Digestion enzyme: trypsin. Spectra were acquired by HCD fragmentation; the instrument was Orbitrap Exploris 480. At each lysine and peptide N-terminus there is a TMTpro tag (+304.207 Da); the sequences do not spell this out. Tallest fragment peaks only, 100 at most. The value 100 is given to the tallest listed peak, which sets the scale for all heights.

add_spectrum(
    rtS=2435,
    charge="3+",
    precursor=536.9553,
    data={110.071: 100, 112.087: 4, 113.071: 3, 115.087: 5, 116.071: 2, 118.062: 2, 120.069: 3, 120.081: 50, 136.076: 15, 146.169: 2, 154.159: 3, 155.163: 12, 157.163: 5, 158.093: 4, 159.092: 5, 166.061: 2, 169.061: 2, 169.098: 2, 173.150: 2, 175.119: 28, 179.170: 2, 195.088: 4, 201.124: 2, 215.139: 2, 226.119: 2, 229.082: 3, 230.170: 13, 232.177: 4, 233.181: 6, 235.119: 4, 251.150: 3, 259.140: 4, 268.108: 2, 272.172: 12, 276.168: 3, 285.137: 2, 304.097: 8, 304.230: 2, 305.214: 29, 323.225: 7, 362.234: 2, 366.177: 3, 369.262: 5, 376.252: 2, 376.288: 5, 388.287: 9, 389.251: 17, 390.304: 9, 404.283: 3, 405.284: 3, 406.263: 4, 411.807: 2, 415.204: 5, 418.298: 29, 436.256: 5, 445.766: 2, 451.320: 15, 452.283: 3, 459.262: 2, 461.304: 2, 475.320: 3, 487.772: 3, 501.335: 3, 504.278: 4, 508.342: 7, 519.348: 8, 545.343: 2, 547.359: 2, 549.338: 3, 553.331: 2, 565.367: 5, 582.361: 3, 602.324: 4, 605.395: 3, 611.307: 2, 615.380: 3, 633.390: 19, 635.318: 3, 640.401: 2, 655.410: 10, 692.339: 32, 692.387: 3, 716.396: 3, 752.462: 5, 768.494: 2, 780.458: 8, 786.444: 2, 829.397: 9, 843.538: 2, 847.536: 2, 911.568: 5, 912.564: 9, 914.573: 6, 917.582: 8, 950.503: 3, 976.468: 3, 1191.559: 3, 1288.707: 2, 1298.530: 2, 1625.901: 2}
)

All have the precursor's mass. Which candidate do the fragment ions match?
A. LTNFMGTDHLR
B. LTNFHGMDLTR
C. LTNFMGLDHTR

Answer: B

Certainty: 99%
Interpreted peaks:
110.071 → immonium H
112.087 → immonium R-NH3
120.081 → immonium F
158.093 → y1-NH3
175.119 → y1
195.088 → int. HG
215.139 → int. LT
259.140 → y2-NH3
276.168 → y2
285.137 → int. FH
304.097 → int. GMD
305.214 → cleaved tag
389.251 → y3
390.304 → a1
415.204 → y7²⁺
418.298 → b1
459.262 → b5²⁺
487.772 → b6²⁺
501.335 → b2-H2O
504.278 → y4
519.348 → b2
605.395 → a3
615.380 → b3-H2O
633.390 → b3
635.318 → y5
692.339 → y6
752.462 → a4
780.458 → b4
829.397 → y7
976.468 → y8
1191.559 → y10